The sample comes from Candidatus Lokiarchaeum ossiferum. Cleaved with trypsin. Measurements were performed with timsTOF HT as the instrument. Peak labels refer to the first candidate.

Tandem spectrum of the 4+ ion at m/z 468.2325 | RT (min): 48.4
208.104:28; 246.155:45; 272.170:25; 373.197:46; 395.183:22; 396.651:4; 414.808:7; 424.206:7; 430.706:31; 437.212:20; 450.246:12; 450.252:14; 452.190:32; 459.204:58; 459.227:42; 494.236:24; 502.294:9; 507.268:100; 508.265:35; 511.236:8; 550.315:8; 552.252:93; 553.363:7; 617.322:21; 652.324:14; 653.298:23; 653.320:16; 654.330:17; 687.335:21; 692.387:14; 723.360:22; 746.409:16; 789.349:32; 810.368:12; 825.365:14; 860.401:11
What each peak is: y2 at 246.155, int WAH at 395.183, b8++ at 430.706, y4 at 450.246, b9++ at 459.227, y5 at 507.268, b11++ at 552.252, b6 at 652.324, y6 at 654.330, b7 at 723.360, b8 at 860.401
Best hit: GWAHSIAHGADLFGGFAR
Match probability: 0.99
Close rivals: none found
Elemental formula: C86H120N26O22
Calculated mass: 1868.9070 Da
Intensity explained: 45%
Cleavages seen: 9 of 17
Protein: DUF2785 domain-containing protein (NEF87_001916, A0ABY6HSV3)
Location: 147-164
Precursor neutral mass: 1868.901 Da